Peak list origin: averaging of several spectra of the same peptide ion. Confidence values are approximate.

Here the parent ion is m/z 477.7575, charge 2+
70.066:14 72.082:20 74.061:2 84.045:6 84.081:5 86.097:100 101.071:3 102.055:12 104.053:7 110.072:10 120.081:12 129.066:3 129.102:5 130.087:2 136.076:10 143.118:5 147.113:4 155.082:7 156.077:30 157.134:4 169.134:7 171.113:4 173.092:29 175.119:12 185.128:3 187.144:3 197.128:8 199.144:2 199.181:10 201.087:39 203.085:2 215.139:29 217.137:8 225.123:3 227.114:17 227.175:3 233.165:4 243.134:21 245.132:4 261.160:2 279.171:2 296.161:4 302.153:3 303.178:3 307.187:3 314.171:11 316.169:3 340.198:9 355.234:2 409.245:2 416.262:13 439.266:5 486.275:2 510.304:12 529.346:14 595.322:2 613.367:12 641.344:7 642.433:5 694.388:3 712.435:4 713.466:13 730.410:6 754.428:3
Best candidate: AELMAVLAH
Confidence in the match: firm
Other candidates: -
PTMs: none
Formula: C42H71N11O12S
Theoretical neutral mass: 953.5004 Da
Share of listed intensity explained: 67%
Protein match: Biosynthetic arginine decarboxylase (speA, P21170)
Protein's organism: Escherichia coli
Order not shown by the fragments: A1-E2
Marked peaks:
  72.082 immonium V
  84.045 immonium E-H2O
  86.097 immonium L/I
  102.055 immonium E
  104.053 immonium M
  110.072 immonium H
  143.118 int. AV-CO
  156.077 y1
  157.134 int. LA-CO
  171.113 int. AV
  173.092 a2
  185.128 int. LA
  201.087 b2
  203.085 int. MA
  215.139 int. EL-CO
  217.137 int. LM-CO
  225.123 int. EL-H2O
  227.114 y2
  243.134 int. EL
  245.132 int. LM
  296.161 b3-H2O
  302.153 int. MAV
  314.171 b3
  316.169 int. LMA
  340.198 y3
  355.234 int. AVLA
  439.266 y4
  510.304 y5
  641.344 y6
  754.428 y7

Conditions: Material from Escherichia coli was analysed. Frag. method: HCD.